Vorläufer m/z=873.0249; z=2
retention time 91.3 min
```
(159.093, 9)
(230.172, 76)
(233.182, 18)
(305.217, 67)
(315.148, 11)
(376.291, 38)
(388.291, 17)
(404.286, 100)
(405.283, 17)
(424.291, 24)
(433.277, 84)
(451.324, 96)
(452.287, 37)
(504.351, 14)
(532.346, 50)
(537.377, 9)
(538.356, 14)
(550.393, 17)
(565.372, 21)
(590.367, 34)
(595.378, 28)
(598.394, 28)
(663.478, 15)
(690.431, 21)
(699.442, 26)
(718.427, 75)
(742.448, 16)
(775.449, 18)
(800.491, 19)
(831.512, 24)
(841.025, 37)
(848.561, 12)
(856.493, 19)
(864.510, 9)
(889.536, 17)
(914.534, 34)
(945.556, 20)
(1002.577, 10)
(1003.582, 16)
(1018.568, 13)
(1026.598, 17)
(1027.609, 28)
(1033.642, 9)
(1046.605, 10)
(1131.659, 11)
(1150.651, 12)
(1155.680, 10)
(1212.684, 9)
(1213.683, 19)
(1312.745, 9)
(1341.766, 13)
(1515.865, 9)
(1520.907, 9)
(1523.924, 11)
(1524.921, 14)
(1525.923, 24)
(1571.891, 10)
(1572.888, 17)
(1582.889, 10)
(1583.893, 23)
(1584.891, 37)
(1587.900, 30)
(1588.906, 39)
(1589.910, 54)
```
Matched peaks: imm W (159.093) | cleaved tag (305.217) | a1 (376.291) | b1 (404.286) | y1 (451.324) | b2 (590.367) | y2 (598.394) | a3 (690.431) | y3 (699.442) | b3 (718.427) | y4 (800.491) | b4 (831.512) | p-NH3²⁺ (864.510) | y5 (914.534) | b5 (945.556) | b6 (1046.605) | y7 (1155.680) | y8 (1341.766)
Top candidate: [TMTpro]-VWQINTTFK[TMTpro] [0.99]
Theoretical neutral mass: 1744.0169 Da
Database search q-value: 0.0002
Protein match: tRNA (guanine(6)-N(2))-methyltransferase THUMP3 (Thumpd3, P97770)
Taxon: Mus musculus
Order taken from the database: none

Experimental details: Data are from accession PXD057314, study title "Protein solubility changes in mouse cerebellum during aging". Sample from Mus musculus. Experimental condition: run type: fraction series; material: cerebellum; fraction: 42. The digesting enzyme was trypsin. The instrument in this experiment was Orbitrap Exploris 480; ions were fragmented by HCD.